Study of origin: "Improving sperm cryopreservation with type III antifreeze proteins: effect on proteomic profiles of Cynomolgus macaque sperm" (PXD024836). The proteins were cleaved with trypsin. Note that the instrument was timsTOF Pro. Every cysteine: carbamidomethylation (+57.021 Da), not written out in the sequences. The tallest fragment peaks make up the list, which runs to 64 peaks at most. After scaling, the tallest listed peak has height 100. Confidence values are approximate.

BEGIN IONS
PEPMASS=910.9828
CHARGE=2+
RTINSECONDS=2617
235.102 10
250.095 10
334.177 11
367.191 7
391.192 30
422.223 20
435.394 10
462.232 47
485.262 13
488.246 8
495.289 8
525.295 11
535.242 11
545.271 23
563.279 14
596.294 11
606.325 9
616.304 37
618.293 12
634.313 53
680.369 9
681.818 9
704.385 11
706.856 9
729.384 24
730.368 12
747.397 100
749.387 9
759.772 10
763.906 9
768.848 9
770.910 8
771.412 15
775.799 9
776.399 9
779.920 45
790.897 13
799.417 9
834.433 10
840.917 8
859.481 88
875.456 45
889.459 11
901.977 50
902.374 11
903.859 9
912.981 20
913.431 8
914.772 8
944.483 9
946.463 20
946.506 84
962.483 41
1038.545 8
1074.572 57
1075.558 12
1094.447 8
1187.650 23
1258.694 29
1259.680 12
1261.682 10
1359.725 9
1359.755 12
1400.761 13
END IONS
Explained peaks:
422.223,y(4)
859.481,y(8)
946.506,y(9)
1074.572,y(10)
1187.650,y(11)
1258.694,y(12)
1359.755,y(13)
680.369,y(13)(2+)
779.920,y(15)(2+)
391.192,b(3)
462.232,b(4)
563.279,b(5)
634.313,b(6)
747.397,b(7)
875.456,b(8)
962.483,b(9)
770.910,y(15)-H2O(2+)
771.412,y(15)-NH3(2+)
545.271,b(5)-H2O
616.304,b(6)-H2O
729.384,b(7)-H2O
730.368,b(7)-NH3
944.483,b(9)-H2O
901.977,prec-H2O(2+)
525.295,PLNLS internal
Proposed peptide: YVQATALQSPLNLSSTK
Estimated probability: 0.99
Modified residues: none
Mass error: -9.3 ppm
Share of listed intensity explained: 69%
Bond coverage: 9 of 16
Termini: one end was not made by the enzyme
Order taken from the database: Y1-V2, P10-L13, S14-K17